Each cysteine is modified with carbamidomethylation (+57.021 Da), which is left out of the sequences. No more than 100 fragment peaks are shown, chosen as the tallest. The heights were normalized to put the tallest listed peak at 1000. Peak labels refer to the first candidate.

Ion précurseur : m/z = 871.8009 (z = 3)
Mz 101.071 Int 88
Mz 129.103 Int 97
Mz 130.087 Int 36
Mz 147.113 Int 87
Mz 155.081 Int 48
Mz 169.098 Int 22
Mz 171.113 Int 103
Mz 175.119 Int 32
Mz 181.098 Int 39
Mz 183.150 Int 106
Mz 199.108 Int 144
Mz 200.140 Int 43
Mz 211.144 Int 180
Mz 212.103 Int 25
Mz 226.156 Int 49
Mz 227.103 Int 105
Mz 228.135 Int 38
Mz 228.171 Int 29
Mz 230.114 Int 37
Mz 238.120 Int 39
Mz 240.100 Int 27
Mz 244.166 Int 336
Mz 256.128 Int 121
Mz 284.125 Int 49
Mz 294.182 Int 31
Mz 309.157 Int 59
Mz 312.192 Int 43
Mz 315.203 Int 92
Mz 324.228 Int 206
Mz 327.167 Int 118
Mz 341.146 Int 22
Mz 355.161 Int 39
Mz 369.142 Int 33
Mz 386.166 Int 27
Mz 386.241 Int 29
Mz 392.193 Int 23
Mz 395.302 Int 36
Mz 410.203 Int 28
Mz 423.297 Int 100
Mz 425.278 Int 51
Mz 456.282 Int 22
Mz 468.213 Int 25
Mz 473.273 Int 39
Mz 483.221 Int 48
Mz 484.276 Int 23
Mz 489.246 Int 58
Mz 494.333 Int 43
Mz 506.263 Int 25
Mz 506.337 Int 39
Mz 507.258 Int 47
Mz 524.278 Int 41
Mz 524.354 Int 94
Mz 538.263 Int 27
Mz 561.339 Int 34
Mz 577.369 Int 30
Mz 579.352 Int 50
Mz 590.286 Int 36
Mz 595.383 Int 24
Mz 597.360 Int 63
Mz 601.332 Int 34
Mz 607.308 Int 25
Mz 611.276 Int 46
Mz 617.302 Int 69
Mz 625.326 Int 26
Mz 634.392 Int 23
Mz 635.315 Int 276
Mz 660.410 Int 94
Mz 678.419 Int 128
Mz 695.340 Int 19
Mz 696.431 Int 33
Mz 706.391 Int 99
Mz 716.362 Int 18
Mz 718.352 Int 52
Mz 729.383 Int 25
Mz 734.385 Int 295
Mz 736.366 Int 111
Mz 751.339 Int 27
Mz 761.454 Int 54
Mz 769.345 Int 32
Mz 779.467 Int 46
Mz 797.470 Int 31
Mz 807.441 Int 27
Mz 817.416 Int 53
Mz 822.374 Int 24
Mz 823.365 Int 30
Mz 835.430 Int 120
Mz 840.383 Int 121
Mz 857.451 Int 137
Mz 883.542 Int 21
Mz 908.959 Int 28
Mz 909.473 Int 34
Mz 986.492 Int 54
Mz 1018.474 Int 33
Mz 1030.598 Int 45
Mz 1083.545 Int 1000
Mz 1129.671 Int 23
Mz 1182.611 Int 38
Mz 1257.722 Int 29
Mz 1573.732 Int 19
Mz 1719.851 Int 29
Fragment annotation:
| m/z | ion |
|---|---|
| 147.113 | y(1) +K |
| 244.166 | y(2) +P |
| 315.203 | y(3) +A |
| 386.241 | y(4) +A |
| 473.273 | y(5) +S |
| 601.332 | y(6) +Q |
| 857.451 | y(9) +GAQ |
| 986.492 | y(10) +E |
| 1083.545 | y(11) +P |
| 1182.611 | y(12) +V |
| 908.959 | y(19)^2 |
| 484.276 | b(5) |
| 597.360 | b(6) +L |
| 696.431 | b(7) +V |
| 129.103 | y(1)-18 |
| 130.087 | y(1)-17 |
| 226.156 | y(2)-18 |
| 228.135 | y(5)-18^2 |
| 155.081 | b(2)-18 |
| 256.128 | b(3)-18 |
| 579.352 | b(6)-18 |
| 678.419 | b(7)-18 |
| 779.467 | b(8)-18 |
| 1030.598 | b(11)-18 |
| 456.282 | a(5) |
| 212.103 | int(PGG) |
| 230.114 | int(SAA) |
| 284.125 | int(PEG) |
| 294.182 | int(TPL-18) |
| 309.157 | int(PPGG) |
| 312.192 | int(TPL) |
| 324.228 | int(PLL) |
| 327.167 | int(PTQ) |
| 355.161 | int(PEGA) |
| 386.166 | int(EGAQ) |
| 410.203 | int(PGGPT) |
| 423.297 | int(PLLV) |
| 425.278 | int(TPLL) |
| 483.221 | int(PEGAQ) |
| 507.258 | int(PPGGPT) |
| 538.263 | int(PGGPTQ) |
| 611.276 | int(PEGAQQ) |
| 101.071 | Imm-Q |
Best match: ATTPLLVTPPGGPTQVPEGAQQSAAPK (99%)
Chemical formula: C115H189N31O38
Intensity explained: 53%
Species: Cupriavidus necator

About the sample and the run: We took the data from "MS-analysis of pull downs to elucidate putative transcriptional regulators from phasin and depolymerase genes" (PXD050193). Biological source: Cupriavidus necator H16. Experimental condition: strain: Re2058/pCB113 (derived from H16); material: promoter pull-down eluate from crude protein extract; medium: mineral salts medium with canola oil and urea; treatment: promoter DNA pull-down. Digested with trypsin. Instrument | Q Exactive HF. Peaks come from MaxQuant's processed lists, in which most multiply charged fragments are given as 1+.